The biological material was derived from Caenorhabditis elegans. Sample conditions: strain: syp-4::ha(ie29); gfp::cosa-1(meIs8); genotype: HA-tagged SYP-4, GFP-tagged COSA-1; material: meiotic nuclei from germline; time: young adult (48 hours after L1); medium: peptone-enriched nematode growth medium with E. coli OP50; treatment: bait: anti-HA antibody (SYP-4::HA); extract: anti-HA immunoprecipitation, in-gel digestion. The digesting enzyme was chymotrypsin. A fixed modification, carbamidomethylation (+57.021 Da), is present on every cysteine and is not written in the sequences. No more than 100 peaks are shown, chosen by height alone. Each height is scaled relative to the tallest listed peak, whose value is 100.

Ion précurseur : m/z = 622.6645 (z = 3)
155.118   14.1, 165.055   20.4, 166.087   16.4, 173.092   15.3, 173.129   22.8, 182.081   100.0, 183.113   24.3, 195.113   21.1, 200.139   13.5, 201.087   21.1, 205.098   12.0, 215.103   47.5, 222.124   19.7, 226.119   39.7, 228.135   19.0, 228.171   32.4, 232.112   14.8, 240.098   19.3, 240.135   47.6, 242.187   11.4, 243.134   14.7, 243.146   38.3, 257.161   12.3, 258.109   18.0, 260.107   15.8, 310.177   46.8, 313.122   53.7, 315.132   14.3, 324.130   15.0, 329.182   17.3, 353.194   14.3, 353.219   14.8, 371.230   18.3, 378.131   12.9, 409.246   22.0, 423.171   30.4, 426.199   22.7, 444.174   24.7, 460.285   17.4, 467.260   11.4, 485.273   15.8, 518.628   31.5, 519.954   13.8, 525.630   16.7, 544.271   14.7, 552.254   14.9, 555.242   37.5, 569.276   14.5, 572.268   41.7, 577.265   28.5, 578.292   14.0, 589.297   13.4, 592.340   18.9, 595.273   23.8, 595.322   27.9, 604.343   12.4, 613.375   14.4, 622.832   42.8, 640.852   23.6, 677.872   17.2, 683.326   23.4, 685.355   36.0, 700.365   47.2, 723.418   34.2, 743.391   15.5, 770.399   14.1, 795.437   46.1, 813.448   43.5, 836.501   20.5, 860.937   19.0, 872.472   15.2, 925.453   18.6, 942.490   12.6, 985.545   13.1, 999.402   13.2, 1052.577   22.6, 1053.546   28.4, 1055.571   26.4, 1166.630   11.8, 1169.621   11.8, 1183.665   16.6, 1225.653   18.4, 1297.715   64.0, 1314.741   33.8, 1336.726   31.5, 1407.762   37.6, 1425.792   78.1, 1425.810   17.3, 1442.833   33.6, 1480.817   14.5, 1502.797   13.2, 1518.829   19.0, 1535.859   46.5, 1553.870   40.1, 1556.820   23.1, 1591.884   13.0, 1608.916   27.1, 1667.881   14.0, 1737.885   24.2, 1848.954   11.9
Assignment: KAENEKLKEINKQMY
Estimated confidence: 0.99
Theoretical neutral mass: 1864.9717 Da
Intensity explained: 41%
Cleavages seen: 12 of 14
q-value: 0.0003
Species: Caenorhabditis elegans
Stretches of unproven order: N4-E5, E9-I10
What each peak is: 182.081 -> y1 +Y, 313.122 -> y2 +M, 569.276 -> y4 +KQ, 683.326 -> y5 +N, 925.453 -> y7 +EI, 1053.546 -> y8 +K, 1166.630 -> y9 +L, 1737.885 -> y14, 200.139 -> b2 +KA, 329.182 -> b3 +E, 572.268 -> b5 +NE, 700.365 -> b6 +K, 813.448 -> b7 +L, 1183.665 -> b10 +KEI, 592.340 -> b10^2, 1297.715 -> b11 +N, 1425.810 -> b12 +K, 1553.870 -> b13 +Q, 423.171 -> y3-H2O, 552.254 -> y4-NH3, 860.937 -> y14-NH3^2, 183.113 -> b2-NH3, 426.199 -> b4-NH3, 555.242 -> b5-NH3, 795.437 -> b7-H2O, 1052.577 -> b9-H2O, 640.852 -> b11-NH3^2, 1535.859 -> b13-H2O, 1667.881 -> b14-NH3, 544.271 -> a5, 315.132 -> int AEN, 353.219 -> int EKL-H2O, 371.230 -> int EKL, 444.174 -> int AENE, 485.273 -> int NEKL